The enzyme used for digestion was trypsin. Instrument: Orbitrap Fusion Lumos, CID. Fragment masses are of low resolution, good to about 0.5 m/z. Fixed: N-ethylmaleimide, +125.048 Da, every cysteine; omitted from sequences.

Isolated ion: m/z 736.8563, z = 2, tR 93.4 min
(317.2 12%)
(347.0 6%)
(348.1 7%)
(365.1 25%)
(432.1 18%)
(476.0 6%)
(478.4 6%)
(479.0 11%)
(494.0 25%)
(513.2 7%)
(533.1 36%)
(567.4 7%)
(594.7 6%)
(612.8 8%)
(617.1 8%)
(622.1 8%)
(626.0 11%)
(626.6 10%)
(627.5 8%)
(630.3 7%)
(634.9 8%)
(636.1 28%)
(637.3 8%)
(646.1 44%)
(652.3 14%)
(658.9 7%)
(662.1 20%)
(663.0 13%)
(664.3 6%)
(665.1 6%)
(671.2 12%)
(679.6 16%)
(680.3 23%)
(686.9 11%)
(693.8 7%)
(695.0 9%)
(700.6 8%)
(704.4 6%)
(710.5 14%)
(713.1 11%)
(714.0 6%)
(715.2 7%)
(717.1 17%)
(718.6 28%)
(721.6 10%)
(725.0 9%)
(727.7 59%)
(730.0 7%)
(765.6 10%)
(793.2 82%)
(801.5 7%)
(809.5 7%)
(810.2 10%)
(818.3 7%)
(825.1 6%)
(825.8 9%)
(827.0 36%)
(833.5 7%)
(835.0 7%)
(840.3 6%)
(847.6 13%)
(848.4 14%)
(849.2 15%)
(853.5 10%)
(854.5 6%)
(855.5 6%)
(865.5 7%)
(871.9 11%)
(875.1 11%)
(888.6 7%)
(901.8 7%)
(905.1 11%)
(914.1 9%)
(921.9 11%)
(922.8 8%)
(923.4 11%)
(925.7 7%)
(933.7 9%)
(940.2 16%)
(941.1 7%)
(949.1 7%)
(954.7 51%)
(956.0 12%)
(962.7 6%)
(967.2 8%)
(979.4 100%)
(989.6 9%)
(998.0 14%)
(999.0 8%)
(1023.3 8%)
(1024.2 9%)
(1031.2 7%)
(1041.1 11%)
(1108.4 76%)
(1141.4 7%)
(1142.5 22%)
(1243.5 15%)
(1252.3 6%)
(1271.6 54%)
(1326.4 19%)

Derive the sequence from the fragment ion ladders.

Neutral precursor mass: 1471.698 Da, from m/z 736.8563 at charge 2+.

y ions: C-terminus first, starting mass water plus a proton (19.018):
y? 317.2: +298.2 = an unresolved gap
y? 432.1: +114.9 = D
y? 533.1: +101.0 = T
y? 646.1: +113.0 = L/I
y? 793.2: +147.1 = F
y? 979.4: +186.2 = W
y? 1108.4: +129.0 = E
y? 1271.6: +163.2 = Y
Beyond the last y ion, up to the whole peptide (MH+): 201.1 = tentatively N + S, order unknown

b series | from N-terminus | start H+ (1.007):
b? 365.1: +364.1 = an unresolved gap
b? 494.0: +128.9 = E
b? 827.0: +333.0 = tentatively F + W, or M(+15.99) + W, order unknown
b? 940.2: +113.2 = L/I
b? 1041.1: +100.9 = T
b? 1326.4: +285.3 = tentatively C(+125.05) + G, or E + R, or V + W, order unknown
Beyond the last b ion, up to the whole peptide (MH+, less water): 128.3 = K/Q

Between the cleavages of b 1326.4 and y 317.2, by the precursor mass: 169.9 = tentatively A + V, or G + L/I, order unknown

What the steps support is [201.1 Da]YEWFLTD[169.9 Da](K/Q); they leave the rest open. L stands for leucine or isoleucine, which have the same mass.

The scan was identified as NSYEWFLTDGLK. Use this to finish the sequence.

201.1 = NS (calculated 201.075)
169.9 = GL (calculated 170.106)
Peptide mass: 1471.698 Da (calculated).

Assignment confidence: 99%
Peak identities: 317.2: y3, 347.0: b3-H2O, 348.1: b3-NH3, 365.1: b3, 432.1: y4, 476.0: b4-H2O, 494.0: b4, 533.1: y5, 636.1: y10²⁺, 646.1: y6, 662.1: b5-H2O, 679.6: y11²⁺, 727.7: precursor-H2O²⁺, 793.2: y7, 810.2: b6-NH3, 827.0: b6, 940.2: b7, 941.1: b7 isotope, 979.4: y8, 1023.3: b8-H2O, 1024.2: b8-NH3, 1041.1: b8, 1108.4: y9, 1271.6: y10, 1326.4: b11